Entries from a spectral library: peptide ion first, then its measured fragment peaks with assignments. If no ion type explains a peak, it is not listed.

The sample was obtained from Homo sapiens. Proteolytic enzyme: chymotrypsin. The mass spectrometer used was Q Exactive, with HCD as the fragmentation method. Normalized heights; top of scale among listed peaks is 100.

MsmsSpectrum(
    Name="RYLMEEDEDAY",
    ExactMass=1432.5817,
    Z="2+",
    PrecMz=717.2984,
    moz=np.array([136.076, 159.076, 182.081, 187.071, 217.082, 227.066, 245.077, 253.118, 320.171, 342.093, 356.108, 360.103, 374.119, 405.260, 431.142, 433.256, 489.145, 536.302, 564.296, 665.346, 693.338, 794.382, 822.381, 919.398, 937.407, 1038.449, 1066.450, 1163.461, 1164.463, 1181.478, 1224.521, 1252.515]),
    rel=np.array([38.7, 5.0, 72.6, 6.1, 3.5, 7.8, 21.5, 18.7, 3.9, 3.6, 6.0, 12.5, 3.1, 3.7, 2.8, 19.3, 4.4, 5.6, 31.4, 3.9, 34.7, 5.1, 28.0, 4.3, 37.2, 4.5, 17.0, 4.1, 5.0, 100.0, 5.7, 35.0]),
    assignment=["Y immonium", "int(DA-CO)", "y(1)", "int(DA)", "int(ED-CO)", "int(ED-H2O)", "int(ED)", "y(2)", "b(2)", "int(DED-H2O)", "int(EED-H2O)", "int(DED)", "int(EED)", "a(3)", "int(DEDA)", "b(3)", "int(EDED)", "a(4)", "b(4)", "a(5)", "b(5)", "a(6)", "b(6)", "b(7)-H2O", "b(7)", "a(8)", "b(8)", "b(9)-H2O", "b(9)-H2O iso1", "b(9)", "a(10)", "b(10)"]
)
Confidence: near certain

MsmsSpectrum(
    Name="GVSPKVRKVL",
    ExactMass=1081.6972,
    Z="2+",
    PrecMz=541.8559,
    moz=np.array([129.102, 157.097, 244.128, 371.768, 420.295, 426.775, 454.805, 463.811, 467.304, 476.309, 515.370, 614.433, 742.529, 839.582, 926.616]),
    rel=np.array([93.0, 37.2, 13.1, 6.7, 89.4, 9.9, 6.7, 100.0, 8.6, 24.2, 5.6, 14.3, 12.7, 54.3, 28.4]),
    assignment=["a(2)", "b(2)", "b(3)", "y(6)^2+", "y(7)^2+", "b(8)^2+", "y(8)-H2O^2+", "y(8)^2+", "b(9)-H2O^2+", "b(9)^2+", "y(4)", "y(5)", "y(6)", "y(7)", "y(8)"]
)
Confidence: near certain